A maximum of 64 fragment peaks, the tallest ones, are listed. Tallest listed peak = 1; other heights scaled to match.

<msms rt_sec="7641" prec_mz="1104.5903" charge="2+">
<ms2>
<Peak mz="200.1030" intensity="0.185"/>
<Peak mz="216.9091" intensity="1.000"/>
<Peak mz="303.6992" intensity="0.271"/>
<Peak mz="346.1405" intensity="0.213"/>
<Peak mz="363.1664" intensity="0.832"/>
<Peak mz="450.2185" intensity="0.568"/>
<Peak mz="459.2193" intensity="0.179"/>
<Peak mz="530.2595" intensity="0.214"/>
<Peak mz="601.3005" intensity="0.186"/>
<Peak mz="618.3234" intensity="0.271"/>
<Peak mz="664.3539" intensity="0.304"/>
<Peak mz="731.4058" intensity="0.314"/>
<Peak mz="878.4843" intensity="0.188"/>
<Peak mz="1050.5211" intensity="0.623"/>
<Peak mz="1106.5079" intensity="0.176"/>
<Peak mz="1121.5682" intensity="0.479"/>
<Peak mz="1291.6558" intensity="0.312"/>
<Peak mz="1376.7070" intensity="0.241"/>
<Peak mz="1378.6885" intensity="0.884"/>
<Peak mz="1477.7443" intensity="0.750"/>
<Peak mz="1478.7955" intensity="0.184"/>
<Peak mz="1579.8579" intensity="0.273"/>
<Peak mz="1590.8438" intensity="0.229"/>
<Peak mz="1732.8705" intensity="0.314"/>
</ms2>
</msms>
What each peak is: 1378.69 y14 | 363.17 b3 | 1050.52 y10 | 450.22 y4 | 1121.57 y11 | 731.41 b7 | 1291.66 y13 | 664.35 y6 | 618.32 b6 | 1590.84 y16 | 530.26 b5-NH3 | 346.14 b3-NH3 | 878.48 y8 | 601.30 b6-NH3 | 200.10 b2 | 459.22 b4-NH3
Leading candidate: QAYIAAIVSGLAGDTITITDSK (prob. 99%)
Monoisotopic mass: 2207.1685 Da
Mass error: -1.1 ppm
Explained intensity: 65%
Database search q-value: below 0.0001
Measured neutral mass: 2207.166 Da
Stretches of unproven order: Q1-A2, I4-A6, G10-L11, G13-D14, T15-I16, T17-I18, T19-K22

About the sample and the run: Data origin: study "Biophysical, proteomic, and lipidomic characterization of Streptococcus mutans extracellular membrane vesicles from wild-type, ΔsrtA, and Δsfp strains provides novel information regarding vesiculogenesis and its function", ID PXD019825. Species sampled: Streptococcus mutans serotype C. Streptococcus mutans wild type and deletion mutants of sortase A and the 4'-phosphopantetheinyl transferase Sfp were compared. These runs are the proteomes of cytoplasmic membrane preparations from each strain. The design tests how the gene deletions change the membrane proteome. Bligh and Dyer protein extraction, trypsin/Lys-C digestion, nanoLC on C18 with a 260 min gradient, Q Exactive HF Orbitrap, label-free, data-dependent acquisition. Conditions of this sample: material: cytoplasmic membrane; medium: Terleckyj defined medium; genotype: srtA deletion. Proteins were proteolysed with trypsin. The measurements were made on Q Exactive HF.